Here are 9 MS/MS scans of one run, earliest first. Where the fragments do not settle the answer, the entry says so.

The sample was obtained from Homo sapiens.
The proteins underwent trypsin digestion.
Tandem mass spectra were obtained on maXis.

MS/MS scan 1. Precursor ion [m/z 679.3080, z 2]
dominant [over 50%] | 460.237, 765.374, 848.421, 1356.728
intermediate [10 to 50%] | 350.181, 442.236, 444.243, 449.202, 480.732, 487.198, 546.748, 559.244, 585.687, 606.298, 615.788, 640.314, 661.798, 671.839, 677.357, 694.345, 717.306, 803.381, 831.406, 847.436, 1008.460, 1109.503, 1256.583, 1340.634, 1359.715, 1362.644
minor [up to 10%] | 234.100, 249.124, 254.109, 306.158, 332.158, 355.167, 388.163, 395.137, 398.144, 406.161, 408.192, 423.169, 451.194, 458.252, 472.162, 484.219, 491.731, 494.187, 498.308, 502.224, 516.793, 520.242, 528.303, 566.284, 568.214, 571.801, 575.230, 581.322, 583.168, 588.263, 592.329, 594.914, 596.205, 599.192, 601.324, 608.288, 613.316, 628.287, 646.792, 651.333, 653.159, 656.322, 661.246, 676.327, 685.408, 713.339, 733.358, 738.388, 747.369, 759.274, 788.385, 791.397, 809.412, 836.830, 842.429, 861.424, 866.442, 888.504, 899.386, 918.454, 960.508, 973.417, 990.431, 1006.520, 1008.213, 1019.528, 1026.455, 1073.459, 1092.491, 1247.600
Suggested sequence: unknown

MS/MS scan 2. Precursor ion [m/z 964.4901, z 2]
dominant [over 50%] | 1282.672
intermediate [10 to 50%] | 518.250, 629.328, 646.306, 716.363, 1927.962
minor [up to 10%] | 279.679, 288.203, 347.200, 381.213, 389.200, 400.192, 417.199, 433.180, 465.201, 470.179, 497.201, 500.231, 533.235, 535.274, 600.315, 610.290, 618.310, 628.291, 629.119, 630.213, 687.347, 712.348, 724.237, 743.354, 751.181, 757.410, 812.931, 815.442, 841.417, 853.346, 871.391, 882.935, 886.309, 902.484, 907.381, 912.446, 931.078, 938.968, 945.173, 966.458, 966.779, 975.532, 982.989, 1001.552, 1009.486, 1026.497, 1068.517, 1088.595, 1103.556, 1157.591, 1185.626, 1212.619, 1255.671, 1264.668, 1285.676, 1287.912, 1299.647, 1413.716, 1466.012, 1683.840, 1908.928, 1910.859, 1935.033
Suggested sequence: unassigned

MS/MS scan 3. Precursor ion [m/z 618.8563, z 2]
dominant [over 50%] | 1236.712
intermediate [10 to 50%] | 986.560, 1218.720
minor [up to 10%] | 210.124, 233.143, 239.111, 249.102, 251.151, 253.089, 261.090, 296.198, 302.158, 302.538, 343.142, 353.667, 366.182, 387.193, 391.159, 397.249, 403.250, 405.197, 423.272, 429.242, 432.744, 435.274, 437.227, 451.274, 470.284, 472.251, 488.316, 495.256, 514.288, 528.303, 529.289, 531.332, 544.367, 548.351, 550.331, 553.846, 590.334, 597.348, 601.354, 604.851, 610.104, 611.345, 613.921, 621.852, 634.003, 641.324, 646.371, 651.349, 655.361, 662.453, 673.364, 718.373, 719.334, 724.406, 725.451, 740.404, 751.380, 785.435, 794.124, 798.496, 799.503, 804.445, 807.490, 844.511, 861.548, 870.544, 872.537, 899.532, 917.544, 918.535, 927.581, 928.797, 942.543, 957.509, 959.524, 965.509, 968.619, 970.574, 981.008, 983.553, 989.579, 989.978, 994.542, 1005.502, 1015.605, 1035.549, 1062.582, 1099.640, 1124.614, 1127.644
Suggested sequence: HLSLLT(-18.01)TLSNR
Certainty: 25%
Alternatives: HLS(-18.01)LLTTLSNR (confidence 15%); something unlisted (confidence 60%)
Peak labels, taking the likeliest candidate:
1236.712: prec
986.560: y9
590.334: y5
550.331: y10++
472.251: y4-NH3
655.361: y6-H2O
423.272: a4
899.532: y8
1099.640: y10
233.143: b2-H2O
451.274: b4
1062.582: b10
673.364: y6
251.151: b2

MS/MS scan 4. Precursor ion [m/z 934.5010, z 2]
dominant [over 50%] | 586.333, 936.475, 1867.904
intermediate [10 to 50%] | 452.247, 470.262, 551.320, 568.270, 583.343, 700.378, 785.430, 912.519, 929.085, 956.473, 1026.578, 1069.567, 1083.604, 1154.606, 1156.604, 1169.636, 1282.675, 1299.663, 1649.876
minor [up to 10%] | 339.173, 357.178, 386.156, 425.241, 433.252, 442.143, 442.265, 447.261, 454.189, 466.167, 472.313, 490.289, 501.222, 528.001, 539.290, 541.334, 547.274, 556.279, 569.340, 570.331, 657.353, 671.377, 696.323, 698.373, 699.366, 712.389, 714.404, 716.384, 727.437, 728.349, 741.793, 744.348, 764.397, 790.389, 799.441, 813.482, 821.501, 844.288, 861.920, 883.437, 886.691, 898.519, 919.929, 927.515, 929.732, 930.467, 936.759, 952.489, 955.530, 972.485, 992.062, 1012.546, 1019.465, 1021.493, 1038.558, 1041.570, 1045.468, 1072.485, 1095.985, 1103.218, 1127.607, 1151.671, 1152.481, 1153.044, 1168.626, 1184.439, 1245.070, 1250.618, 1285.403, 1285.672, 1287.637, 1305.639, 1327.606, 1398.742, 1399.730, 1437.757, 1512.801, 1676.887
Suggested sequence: no peptide assigned

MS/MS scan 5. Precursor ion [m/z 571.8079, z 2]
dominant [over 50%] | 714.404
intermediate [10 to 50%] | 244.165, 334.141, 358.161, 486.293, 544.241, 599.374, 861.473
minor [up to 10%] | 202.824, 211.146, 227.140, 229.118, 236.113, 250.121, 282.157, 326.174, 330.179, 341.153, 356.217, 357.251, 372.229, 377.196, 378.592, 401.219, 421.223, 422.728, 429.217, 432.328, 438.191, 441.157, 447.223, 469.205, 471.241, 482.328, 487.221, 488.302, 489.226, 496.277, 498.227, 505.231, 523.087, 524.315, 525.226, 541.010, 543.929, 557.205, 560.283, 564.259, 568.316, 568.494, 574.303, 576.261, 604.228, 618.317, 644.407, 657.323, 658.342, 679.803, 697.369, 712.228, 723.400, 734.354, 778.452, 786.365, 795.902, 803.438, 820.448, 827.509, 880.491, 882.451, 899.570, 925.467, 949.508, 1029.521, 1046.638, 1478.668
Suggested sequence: E(-18.01)VAFDLEIPK
Certainty: 75%
Alternatives: something unlisted (confidence 25%)
Peak labels:
714.404: y6
599.374: y5
861.473: y7
544.241: b5
486.293: y4
334.141: internal-AFD
358.161: internal-DLE
244.165: y2
657.323: b6
505.231: internal-FDLE
429.217: b4
357.251: y3
786.365: b7
447.223: internal-AFDL
697.369: y6-NH3
422.728: y7-NH3++
211.146: internal-IP
356.217: internal-LEI
229.118: internal-DL
227.140: y2-NH3
401.219: a4

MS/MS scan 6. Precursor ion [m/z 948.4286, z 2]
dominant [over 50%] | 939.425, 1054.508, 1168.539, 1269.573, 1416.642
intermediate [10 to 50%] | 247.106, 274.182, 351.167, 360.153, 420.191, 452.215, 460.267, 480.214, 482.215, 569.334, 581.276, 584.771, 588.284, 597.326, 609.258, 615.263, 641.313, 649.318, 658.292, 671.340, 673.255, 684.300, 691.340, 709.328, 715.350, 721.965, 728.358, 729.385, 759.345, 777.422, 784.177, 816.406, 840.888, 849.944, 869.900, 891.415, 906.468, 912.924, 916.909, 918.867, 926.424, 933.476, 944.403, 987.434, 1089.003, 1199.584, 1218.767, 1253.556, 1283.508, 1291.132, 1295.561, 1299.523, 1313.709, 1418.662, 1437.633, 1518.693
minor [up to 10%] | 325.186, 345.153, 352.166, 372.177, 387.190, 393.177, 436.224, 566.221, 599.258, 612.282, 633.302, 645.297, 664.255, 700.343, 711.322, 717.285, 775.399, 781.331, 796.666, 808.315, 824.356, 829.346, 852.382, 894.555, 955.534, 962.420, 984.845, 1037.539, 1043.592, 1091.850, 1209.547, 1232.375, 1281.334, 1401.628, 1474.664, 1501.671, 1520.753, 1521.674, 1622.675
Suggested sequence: no reliable match

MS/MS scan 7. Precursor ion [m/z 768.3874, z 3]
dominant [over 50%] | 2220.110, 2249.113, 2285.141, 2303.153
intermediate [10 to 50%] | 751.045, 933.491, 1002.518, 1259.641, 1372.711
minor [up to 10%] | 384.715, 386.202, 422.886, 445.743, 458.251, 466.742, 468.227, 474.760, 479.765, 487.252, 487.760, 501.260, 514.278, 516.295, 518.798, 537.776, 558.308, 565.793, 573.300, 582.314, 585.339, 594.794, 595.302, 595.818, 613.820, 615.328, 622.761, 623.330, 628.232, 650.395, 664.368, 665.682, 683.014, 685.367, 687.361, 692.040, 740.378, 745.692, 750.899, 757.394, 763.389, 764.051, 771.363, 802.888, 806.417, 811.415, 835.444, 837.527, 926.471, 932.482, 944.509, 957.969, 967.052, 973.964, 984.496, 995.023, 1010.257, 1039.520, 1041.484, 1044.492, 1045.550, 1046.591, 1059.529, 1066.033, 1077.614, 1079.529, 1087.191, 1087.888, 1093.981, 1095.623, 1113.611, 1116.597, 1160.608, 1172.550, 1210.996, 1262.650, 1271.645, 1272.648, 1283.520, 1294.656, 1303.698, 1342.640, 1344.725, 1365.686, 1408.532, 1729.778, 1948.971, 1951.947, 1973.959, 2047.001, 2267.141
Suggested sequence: ATK(+162.05)EQLKAVMDDFAAFVEK
Certainty: 20%
Alternatives: ATKEQLK(+162.05)AVMDDFAAFVEK (confidence 5%); something unlisted (confidence 75%)
Peak labels, taking the likeliest candidate:
2303.153: prec
623.330: b10-NH3++
1041.484: y9
926.471: y8
1172.550: y10
664.368: y6
1113.611: b9-H2O
944.509: b7-NH3
1066.033: y17++
1342.640: y12
1262.650: b10

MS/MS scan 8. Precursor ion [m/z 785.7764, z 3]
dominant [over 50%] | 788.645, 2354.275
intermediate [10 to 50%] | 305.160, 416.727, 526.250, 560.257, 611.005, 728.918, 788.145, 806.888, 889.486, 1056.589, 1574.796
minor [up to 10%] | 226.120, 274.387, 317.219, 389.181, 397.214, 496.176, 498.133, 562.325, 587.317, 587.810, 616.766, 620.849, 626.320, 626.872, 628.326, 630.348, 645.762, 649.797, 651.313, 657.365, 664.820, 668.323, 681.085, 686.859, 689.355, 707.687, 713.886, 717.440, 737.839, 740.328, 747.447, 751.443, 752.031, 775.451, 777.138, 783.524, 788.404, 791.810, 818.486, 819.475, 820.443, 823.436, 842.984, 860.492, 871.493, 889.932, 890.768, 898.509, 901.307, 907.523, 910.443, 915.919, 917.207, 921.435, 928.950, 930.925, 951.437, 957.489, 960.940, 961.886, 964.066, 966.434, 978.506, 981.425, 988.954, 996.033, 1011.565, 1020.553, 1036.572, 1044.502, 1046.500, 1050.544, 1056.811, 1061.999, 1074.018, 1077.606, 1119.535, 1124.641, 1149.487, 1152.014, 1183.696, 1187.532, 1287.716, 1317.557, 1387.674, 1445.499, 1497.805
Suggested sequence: DKNALQN(+0.98)IILYHLTPGVFIGK
Certainty: 40%
Alternatives: DKNALQ(+0.98)NIILYHLTPGVFIGK (confidence 15%); something unlisted (confidence 45%)
Peak labels, taking the likeliest candidate:
1056.589: y19++
898.509: y16-H2O++
317.219: y3
226.120: b2-H2O
1124.641: b10
717.440: y7
964.066: y17++
1287.716: b11
818.486: y8
1011.565: b9
907.523: y16++

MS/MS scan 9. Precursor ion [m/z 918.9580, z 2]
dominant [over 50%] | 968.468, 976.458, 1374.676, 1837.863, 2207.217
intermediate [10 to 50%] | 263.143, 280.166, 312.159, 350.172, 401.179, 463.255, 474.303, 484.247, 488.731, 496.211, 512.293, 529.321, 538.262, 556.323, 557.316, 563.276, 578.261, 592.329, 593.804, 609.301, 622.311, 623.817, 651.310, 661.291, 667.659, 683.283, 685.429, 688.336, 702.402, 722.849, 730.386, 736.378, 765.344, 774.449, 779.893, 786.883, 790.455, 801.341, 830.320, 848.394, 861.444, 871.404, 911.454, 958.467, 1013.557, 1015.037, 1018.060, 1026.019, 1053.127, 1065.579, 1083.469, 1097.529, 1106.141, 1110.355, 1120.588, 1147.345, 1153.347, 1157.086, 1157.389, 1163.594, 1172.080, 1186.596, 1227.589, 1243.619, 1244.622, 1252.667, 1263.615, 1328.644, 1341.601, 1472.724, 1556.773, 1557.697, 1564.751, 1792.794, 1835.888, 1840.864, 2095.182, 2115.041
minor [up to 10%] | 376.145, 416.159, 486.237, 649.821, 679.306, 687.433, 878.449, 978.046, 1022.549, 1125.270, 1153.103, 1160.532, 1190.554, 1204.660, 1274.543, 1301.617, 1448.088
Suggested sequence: IYPTVNC(+57.02)QPLGMISLM
Certainty: 90%
Chemical formula: C81H133N19O23S3
Cleavages seen: 7 of 15
From protein: Kininogen-1 (KNG1, P01042)
Peak labels:
1374.676: b12
976.458: b8
861.444: y8
1244.622: b11 iso1
1243.619: b11
463.255: y4
556.323: b5-H2O
512.293: internal-PLGMI
651.310: y6
263.143: y2
350.172: y3
848.394: b7
1186.596: b10
1556.773: b14-H2O